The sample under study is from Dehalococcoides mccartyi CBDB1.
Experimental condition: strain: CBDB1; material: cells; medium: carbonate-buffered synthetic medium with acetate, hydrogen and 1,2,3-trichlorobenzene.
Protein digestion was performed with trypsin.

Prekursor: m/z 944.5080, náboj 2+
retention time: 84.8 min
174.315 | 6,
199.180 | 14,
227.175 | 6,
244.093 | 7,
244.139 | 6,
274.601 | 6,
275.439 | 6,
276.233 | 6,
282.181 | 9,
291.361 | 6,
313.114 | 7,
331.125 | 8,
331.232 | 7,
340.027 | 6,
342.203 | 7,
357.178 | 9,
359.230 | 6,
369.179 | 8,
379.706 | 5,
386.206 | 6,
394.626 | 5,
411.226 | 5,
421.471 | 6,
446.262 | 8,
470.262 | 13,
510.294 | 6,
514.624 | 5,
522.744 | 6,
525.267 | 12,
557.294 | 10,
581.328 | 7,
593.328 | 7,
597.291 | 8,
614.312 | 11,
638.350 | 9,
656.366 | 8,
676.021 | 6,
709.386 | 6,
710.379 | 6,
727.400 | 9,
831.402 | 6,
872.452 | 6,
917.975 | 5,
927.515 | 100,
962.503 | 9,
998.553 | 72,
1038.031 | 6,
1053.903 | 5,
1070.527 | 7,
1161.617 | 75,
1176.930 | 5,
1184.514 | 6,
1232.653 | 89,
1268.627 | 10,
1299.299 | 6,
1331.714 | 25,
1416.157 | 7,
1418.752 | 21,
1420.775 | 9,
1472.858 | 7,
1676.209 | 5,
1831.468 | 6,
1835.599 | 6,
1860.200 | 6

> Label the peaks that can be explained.
199.180 (a2); 227.175 (b2); 244.093 (DQ internal); 313.114 (DQS-H2O internal); 331.125 (DQS internal); 331.232 (y3); 342.203 (b3); 357.178 (LDQ internal); 369.179 (APAE internal); 386.206 (QSVA internal); 446.262 (y4); 470.262 (b4); 557.294 (b5); 597.291 (PAEAID internal); 638.350 (b6-H2O); 656.366 (b6); 709.386 (b7-H2O); 710.379 (b7-NH3); 727.400 (b7); 872.452 (b8-H2O); 927.515 (y9); 998.553 (y10); 1161.617 (y11); 1232.653 (y12); 1331.714 (y13); 1418.752 (y14)

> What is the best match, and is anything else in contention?
LLDQSVAYAPAEAIDLAK
Confidence in the match: very high, 99%
Alternative assignments: none close

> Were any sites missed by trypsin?
No, none.

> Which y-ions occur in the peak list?
y3, y4, y9, y10, y11, y12, y13 and y14.

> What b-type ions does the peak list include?
b2, b3, b4, b5, b6 and b7.

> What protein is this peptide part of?
Large ribosomal subunit protein uL1 (rplA, Q3ZXX8), residues 14 to 31.